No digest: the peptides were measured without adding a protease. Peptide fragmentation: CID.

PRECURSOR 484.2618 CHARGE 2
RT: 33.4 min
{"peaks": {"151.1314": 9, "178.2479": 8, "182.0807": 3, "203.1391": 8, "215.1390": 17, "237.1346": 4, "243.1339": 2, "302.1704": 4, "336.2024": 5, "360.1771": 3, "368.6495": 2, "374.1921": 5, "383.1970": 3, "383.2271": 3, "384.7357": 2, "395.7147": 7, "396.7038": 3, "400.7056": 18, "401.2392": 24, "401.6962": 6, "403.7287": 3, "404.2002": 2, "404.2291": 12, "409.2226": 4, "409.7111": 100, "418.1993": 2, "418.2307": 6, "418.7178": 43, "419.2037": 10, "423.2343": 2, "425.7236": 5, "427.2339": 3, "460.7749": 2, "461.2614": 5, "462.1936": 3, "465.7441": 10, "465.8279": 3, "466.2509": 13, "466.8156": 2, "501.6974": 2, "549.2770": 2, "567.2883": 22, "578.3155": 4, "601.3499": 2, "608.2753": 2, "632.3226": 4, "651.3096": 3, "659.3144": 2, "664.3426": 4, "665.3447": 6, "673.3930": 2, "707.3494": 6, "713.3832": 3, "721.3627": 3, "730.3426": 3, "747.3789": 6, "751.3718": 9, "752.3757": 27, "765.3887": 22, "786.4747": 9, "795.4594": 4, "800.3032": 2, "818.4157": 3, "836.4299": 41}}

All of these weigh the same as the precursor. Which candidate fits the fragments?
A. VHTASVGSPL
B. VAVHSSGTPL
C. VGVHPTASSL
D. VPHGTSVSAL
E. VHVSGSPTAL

Which one? E, VHVSGSPTAL.

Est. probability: 99%
Fragment assignments: 409.7111 b(9)-H2O++, 418.7178 b(9)++, 836.4299 b(9)+, 401.2392 y(4)+, 765.3887 b(8)+, 567.2883 b(6)+, 203.1391 y(2)+, 747.3789 b(8)-H2O+, 336.2024 b(3)+, 374.1921 b(8)-H2O++, 425.7236 y(9)-H2O++, 664.3426 b(7)+, 632.3226 y(7)+, 237.1346 b(2)+, 383.1970 b(8)++, 818.4157 b(9)-H2O+, 713.3832 y(8)-H2O+, 383.2271 y(4)-H2O+, 423.2343 b(4)+, 549.2770 b(6)-H2O+